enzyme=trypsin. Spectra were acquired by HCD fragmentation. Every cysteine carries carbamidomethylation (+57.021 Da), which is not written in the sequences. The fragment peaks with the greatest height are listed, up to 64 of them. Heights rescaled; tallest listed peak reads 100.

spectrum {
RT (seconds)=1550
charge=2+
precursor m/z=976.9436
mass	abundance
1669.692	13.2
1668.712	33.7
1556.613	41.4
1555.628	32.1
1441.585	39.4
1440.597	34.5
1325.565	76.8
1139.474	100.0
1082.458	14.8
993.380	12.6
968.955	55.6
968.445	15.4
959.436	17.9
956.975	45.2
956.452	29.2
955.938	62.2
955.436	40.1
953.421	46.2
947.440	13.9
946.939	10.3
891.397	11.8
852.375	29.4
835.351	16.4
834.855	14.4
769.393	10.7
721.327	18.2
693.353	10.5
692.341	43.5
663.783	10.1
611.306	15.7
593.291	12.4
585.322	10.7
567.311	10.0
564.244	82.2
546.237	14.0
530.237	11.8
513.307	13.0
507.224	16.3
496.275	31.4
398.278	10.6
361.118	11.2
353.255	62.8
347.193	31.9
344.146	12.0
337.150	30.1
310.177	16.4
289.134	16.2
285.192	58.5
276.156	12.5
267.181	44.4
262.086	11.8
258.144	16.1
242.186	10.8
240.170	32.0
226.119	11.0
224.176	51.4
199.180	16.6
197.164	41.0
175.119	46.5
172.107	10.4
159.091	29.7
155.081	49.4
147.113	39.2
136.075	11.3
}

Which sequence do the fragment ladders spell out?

The precursor sits at m/z 976.9436 with charge 2+, so the neutral mass is 1951.873 Da.

Beginning at water plus a proton (19.018), read the y ions from the C-terminus:
y1 147.113: +128.095 = K
y2 276.156: +129.043 = E
y3 347.193: +71.037 = A
y4 507.224: +160.031 = C(+57.02)
y5 564.244: +57.020 = G
y6 692.341: +128.097 = K
y7 852.375: +160.034 = C(+57.02)
y8 953.421: +101.046 = T
y9 1082.458: +129.037 = E
y10 1139.474: +57.016 = G
y11 1325.565: +186.091 = W
y12 1440.597: +115.032 = D
y13 1555.628: +115.031 = D
y14 1668.712: +113.084 = L/I
Last y ion to MH+: 284.17 = a gap consistent with Q + R

b-ion series, N-terminus onward, starting at 1.007 (a proton):
b1 172.107: +171.100 = K with the terminal +43.01
b2 285.192: +113.085 = L/I
b3 398.278: +113.086 = L/I
b4 513.307: +115.029 = D

With a calculated mass of 1951.877 Da, [Carbamyl]-KILDDWGETCKGCAEK is the matched peptide. Telling L from I takes more than these masses.

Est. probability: 99%
Assignments:
mz,ion
147.113,y1+
276.156,y2+
347.193,y3+
507.224,y4+
564.244,y5+
692.341,y6+
852.375,y7+
953.421,y8+
1082.458,y9+
1139.474,y10+
1325.565,y11+
1440.597,y12+
1555.628,y13+
1668.712,y14+
834.855,y14++
891.397,y15++
172.107,b1+
285.192,b2+
398.278,b3+
513.307,b4+
258.144,y2-H2O+
546.237,y5-H2O+
835.351,y7-NH3+
267.181,b2-H2O+
496.275,b4-NH3+
611.306,b5-NH3+
968.445,precursor-NH3++
262.086,internal TC
289.134,internal CK
344.146,internal LDD
361.118,internal CAE
159.091,immonium W